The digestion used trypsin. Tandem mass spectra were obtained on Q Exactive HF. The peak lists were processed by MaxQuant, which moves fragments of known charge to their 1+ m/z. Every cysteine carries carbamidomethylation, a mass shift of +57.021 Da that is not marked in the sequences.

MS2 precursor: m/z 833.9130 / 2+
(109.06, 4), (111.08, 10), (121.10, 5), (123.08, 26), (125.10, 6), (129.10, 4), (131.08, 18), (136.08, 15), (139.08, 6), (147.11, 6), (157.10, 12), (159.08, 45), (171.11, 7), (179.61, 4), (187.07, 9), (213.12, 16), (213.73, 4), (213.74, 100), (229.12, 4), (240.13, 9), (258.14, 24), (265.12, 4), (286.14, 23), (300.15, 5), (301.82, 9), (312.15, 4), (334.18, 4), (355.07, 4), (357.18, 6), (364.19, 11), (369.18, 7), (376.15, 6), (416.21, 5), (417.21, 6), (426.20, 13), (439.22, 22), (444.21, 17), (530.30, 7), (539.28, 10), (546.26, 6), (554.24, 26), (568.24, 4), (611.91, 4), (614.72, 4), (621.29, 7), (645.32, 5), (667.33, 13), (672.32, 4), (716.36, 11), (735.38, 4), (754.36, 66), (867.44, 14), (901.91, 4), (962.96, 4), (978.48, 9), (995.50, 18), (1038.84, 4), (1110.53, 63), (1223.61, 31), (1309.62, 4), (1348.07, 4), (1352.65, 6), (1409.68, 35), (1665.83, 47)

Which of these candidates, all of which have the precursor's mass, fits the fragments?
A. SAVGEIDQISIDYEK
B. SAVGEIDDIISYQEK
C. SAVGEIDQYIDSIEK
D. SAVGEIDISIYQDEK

The answer is A, SAVGEIDQISIDYEK. Matched b and y ion counts: 15 for A, 10 for B, 11 for C and 10 for D.

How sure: firm
Fragment annotation: 147.11: y1 +K | 439.22: y3 +YE | 554.24: y4 +D | 667.33: y5 +I | 754.36: y6 +S | 867.44: y7 +I | 995.50: y8 +Q | 1110.53: y9 +D | 1223.61: y10 +I | 1352.65: y11 +E | 1409.68: y12 +G | 159.08: b2 +SA | 258.14: b3 +V | 444.21: b5 +GE | 672.32: b7 +ID | 129.10: y1-18 | 978.48: y8-17 | 240.13: b3-18 | 426.20: b5-18 | 539.28: b6-18 | 131.08: a2 | 416.21: a5 | 157.10: int VG | 171.11: int AV | 187.07: int GE | 229.12: int ID | 286.14: int VGE | 300.15: int GEI | 357.18: int IDQ | 136.08: immonium Y